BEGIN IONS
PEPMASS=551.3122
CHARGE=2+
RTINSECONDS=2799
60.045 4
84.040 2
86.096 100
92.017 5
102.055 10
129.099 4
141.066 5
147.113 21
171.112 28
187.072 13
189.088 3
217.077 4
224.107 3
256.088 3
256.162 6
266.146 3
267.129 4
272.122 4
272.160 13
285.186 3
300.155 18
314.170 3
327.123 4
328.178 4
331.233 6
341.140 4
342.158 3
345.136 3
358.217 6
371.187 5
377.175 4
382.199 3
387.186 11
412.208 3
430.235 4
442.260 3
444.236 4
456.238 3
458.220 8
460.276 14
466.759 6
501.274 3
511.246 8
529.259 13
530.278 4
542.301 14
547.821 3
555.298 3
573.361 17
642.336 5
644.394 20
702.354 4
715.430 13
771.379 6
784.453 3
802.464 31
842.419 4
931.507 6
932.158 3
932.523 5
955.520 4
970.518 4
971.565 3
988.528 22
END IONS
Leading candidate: LGESAAIEALK
Est. probability: 50%
Alternatives: LGESAAIEAIK 50%
Leucine and isoleucine cannot be told apart here.
Precursor neutral mass: 1100.610 Da
Peak labels under the best match: imm(S) = 60.045, imm(L/I) = 86.096, imm(E) = 102.055, y1 = 147.113, b2 = 171.112, internal-GE = 187.072, a3 = 272.160, b3 = 300.155, internal-AIE = 314.170, y3 = 331.233, internal-GESA = 345.136, y7^2 = 358.217, b4 = 387.186, y4-H2O = 442.260, b5 = 458.220, y4 = 460.276, b6-H2O = 511.246, b6 = 529.259, precursor-H2O^2 = 542.301, y5 = 573.361, b7 = 642.336, y6 = 644.394, y7 = 715.430, b8 = 771.379, y8-H2O = 784.453, y8 = 802.464, b9 = 842.419, y9 = 931.507, b10 = 955.520, y10-H2O = 970.518, y10 = 988.528

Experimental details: Biological source: Morus alba. Digestion enzyme: trypsin. These are CID spectra acquired on 6550 iFunnel Q-TOF LC/MS.